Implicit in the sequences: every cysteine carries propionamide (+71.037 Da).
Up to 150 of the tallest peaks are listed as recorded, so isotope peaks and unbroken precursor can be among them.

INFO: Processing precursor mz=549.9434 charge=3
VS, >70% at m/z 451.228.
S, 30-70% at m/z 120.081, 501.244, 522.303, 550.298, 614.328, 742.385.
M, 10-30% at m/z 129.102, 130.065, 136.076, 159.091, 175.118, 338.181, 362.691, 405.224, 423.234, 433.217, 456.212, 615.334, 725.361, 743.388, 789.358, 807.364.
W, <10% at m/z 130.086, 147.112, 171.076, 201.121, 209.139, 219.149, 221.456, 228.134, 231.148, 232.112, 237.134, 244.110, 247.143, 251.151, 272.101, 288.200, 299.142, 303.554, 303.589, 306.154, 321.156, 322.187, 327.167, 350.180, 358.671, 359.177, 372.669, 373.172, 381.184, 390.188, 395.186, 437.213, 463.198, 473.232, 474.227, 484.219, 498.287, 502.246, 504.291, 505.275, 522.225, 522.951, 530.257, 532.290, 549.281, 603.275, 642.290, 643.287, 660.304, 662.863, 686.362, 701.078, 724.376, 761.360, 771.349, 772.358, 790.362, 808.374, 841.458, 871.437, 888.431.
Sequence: ESKEWFVQLYYR (confidence 0.99)
Formula: C79H110N18O21; Theoretical neutral mass: 1646.8093 Da; Precursor mass error: -0.6 ppm; Share of listed intensity explained: 45%; Bond coverage: 6 of 11; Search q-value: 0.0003; Species: Bos taurus; Measured neutral mass: 1646.808 Da; Stretches of unproven order: E1-F6
Annotated peaks: [(120.081, "imm. F"), (136.076, "imm. Y"), (159.091, "imm. W"), (175.118, "y1"), (219.149, "int. FV-CO"), (228.134, "int. VQ"), (247.143, "int. FV"), (321.156, "y2-NH3"), (327.167, "b3-H2O"), (338.181, "y2"), (456.212, "b4-H2O"), (463.198, "int. EWF"), (484.219, "y3-NH3"), (501.244, "y3"), (502.246, "y3 isotope"), (614.328, "y4"), (615.334, "y4 isotope"), (642.290, "b5-H2O"), (643.287, "b5-H2O isotope"), (725.361, "y5-NH3"), (742.385, "y5"), (743.388, "y5 isotope"), (789.358, "b6-H2O"), (790.362, "b6-H2O isotope"), (807.364, "b6"), (808.374, "b6 isotope"), (841.458, "y6")]

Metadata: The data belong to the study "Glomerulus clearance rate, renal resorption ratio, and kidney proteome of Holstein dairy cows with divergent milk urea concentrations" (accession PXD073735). Organism: Bos taurus. The sample: strain: German Holstein; material: kidney cortex and medulla; medium: total mixed ration, 15% crude protein. For digestion, trypsin was used. Mass spectrometer used: Q Exactive HF.